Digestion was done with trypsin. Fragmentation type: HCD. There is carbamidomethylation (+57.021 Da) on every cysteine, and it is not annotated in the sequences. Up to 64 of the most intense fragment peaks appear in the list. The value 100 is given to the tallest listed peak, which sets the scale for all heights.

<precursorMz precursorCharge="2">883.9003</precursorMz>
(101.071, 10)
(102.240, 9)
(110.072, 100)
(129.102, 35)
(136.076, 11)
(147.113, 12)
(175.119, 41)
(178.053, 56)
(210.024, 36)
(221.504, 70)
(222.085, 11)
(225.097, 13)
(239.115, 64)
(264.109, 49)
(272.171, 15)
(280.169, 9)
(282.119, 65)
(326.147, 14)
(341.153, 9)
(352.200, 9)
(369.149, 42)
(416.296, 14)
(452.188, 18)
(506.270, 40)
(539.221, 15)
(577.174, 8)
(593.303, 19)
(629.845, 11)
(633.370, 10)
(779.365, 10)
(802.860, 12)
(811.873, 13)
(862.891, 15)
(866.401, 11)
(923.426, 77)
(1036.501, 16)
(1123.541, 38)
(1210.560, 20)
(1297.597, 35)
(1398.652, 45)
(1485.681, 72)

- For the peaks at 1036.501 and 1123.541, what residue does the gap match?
  Difference 87.040, in line with serine (S) (residue mass 87.032).

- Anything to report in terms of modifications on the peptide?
  Yes: carbamylation on the N-terminus.

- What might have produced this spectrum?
  [Carbamyl]-THSTSSSLGSGESPFSR
Posterior probability: 0.99

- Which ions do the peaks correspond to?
  110.072 = H immonium | 923.426 = y9 | 1485.681 = y15 | 282.119 = b2 | 264.109 = b2-H2O | 1398.652 = y14 | 369.149 = b3 | 175.119 = y1 | 506.270 = y4 | 1123.541 = y11 | 1297.597 = y13 | 1210.560 = y12 | 593.303 = y5 | 452.188 = b4-H2O | 1036.501 = y10 | 539.221 = b5-H2O | 326.147 = internal HST | 811.873 = y16^2 | 225.097 = internal HS | 802.860 = y16-H2O^2 | 866.401 = y8 | 779.365 = y7 | 341.153 = a3